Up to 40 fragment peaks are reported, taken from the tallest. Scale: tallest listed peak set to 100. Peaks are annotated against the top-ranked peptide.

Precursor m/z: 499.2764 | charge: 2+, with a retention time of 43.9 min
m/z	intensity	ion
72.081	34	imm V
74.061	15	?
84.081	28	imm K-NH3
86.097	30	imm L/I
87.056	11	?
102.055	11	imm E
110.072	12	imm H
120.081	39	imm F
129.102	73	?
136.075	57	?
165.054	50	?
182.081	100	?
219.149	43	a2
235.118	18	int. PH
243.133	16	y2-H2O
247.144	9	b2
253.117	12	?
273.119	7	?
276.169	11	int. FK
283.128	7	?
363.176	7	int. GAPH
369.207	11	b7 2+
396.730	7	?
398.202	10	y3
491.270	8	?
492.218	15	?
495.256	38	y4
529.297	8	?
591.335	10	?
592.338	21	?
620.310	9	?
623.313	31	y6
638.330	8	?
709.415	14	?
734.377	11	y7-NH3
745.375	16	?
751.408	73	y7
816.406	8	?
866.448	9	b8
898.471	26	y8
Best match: VFKGAPHEI
Confidence in the match: 99%
Other contenders: none
Mods: none; Elemental formula: C47H72N12O12; Calculated mass: 996.5393 Da; Precursor mass error: -1.0 ppm; Backbone bonds with an ion: 7 of 8; Precursor neutral mass: 996.538 Da

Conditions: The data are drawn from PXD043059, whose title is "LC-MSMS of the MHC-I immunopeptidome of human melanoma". The sample was prepared from Homo sapiens. Recorded for this sample: extract: MHC class I immunoprecipitated peptides. The peptides were not produced by a protease digestion step. Instrument used: orbitrap.